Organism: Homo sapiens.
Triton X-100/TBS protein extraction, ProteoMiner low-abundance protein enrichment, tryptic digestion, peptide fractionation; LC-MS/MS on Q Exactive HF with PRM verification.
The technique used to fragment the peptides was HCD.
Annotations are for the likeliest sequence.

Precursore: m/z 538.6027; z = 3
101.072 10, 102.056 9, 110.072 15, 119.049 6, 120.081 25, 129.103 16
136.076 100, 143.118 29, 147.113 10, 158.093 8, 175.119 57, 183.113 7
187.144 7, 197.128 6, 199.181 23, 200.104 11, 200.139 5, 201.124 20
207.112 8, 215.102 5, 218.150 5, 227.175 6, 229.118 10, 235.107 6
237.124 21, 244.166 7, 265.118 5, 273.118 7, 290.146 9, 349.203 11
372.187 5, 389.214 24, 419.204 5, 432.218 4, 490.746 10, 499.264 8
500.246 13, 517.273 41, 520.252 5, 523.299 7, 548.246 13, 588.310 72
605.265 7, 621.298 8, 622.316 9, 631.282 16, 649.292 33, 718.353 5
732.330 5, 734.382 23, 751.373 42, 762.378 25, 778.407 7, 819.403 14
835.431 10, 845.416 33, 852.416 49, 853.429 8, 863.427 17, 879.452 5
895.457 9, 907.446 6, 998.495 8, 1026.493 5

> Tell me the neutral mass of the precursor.
Result 1612.786 Da; calc: (m/z − 1.00728) × 3.

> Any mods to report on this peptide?
No modifications to list.

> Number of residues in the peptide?
A total of 13 residues.

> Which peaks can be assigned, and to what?
175.12  y1 +R
290.15  y2 +D
389.21  y3 +V
517.27  y4 +Q
588.31  y5 +A
751.37  y6 +Y
852.42  y7 +T
419.20  b3 +FRD
548.25  b4 +E
649.29  b5 +T
762.38  b6 +L
863.43  b7 +T
432.22  b7²⁺
1026.49  b8 +Y
158.09  y1-NH3
273.12  y2-NH3
372.19  y3-NH3
499.26  y4-H2O
500.25  y4-NH3
631.28  b5-H2O
845.42  b7-H2O
520.25  a4
621.30  a5
734.38  a6
835.43  a7
998.50  a8
200.10  internal AQ
207.11  internal YA-CO
215.10  internal VD
235.11  internal YA
237.12  internal TY-CO
265.12  internal TY
101.07  immonium Q
102.06  immonium E
120.08  immonium F
136.08  immonium Y

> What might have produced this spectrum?
FRDETLTYAQVDR, 99%